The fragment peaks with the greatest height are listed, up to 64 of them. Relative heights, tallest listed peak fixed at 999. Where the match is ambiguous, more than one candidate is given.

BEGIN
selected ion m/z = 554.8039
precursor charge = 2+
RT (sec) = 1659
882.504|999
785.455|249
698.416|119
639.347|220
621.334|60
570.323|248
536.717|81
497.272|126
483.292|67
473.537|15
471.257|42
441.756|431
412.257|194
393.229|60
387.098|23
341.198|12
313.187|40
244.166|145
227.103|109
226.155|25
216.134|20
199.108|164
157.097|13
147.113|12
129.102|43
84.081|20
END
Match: PEPSKSAPAPK, probability 0.99
PTMs: none | Formula: C49H81N13O16 | Calculated monoisotopic mass: 1107.5924 Da | Error: +0.7 ppm | Explained intensity: 88% | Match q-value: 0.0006 | Taxon: Mus musculus | Measured neutral mass: 1107.593 Da
Annotation:
147.113 → y1
244.166 → y2
412.257 → y4
483.292 → y5
570.323 → y6
698.416 → y7
785.455 → y8
393.229 → y8++
882.504 → y9
441.756 → y9++
227.103 → b2
129.102 → y1-H2O
226.155 → y2-H2O
341.198 → y7-NH3++
497.272 → y10-H2O++
199.108 → a2
216.134 → SK internal
313.187 → PSK internal
471.257 → PSKSA internal
84.081 → immonium K-NH3

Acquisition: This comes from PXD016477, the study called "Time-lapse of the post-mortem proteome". The biological source of the sample is Mus musculus. The sample: strain: CBB6F1; material: mandible (dentary); genotype: wild type; treatment: post-mortem at 21 °C; time: 24 h post-mortem. Digestion enzyme: trypsin. The measurements were made on Q Exactive.